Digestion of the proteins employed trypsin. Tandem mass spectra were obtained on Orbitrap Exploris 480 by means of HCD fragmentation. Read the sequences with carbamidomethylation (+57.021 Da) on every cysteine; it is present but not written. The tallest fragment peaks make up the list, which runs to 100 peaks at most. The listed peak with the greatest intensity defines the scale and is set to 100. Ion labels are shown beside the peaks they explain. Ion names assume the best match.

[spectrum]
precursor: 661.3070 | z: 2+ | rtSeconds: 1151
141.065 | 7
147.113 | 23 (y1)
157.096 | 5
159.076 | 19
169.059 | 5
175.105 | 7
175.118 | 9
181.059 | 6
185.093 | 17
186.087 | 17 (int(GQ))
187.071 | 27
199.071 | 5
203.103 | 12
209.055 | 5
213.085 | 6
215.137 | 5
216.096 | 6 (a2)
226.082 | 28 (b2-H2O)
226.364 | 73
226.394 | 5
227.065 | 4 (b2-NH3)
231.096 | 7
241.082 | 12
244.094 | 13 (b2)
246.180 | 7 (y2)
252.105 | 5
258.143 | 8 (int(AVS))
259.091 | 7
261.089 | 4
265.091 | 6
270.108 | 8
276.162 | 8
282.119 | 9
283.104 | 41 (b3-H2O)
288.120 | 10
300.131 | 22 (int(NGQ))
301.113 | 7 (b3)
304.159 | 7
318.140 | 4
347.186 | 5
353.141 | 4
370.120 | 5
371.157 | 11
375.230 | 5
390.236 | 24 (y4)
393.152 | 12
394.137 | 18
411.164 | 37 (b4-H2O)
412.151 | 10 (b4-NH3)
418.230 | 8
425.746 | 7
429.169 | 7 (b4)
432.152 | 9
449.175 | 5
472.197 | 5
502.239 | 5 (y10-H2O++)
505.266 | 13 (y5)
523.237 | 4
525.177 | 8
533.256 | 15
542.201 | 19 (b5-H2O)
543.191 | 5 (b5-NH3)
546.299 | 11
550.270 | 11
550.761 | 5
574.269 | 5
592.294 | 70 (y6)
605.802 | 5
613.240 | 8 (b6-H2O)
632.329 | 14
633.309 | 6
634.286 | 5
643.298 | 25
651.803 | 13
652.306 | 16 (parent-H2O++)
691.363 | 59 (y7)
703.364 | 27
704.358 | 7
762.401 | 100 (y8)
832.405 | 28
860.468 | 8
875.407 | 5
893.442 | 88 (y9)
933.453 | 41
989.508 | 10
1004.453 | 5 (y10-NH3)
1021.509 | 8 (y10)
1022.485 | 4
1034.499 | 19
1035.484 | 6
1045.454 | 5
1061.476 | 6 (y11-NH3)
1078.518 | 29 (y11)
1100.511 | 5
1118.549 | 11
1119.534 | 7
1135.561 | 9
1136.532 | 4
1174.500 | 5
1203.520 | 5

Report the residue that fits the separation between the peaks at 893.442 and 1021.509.
The match is glutamine (Q): gap 128.067, residue mass 128.059.

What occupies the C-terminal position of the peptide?
Residue: lysine (K).

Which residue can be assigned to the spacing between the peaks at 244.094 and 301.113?
Here the gap is 57.019, a match for glycine (G) with its residue mass of 57.021.

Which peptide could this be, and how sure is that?
ENGQMAVSDGSVK (0.99)

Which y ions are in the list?
y1, y2, y4, y5, y6, y7, y8, y9, y10 and y11.

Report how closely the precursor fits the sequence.
Computed m/z 661.3063, giving +1.1 ppm error.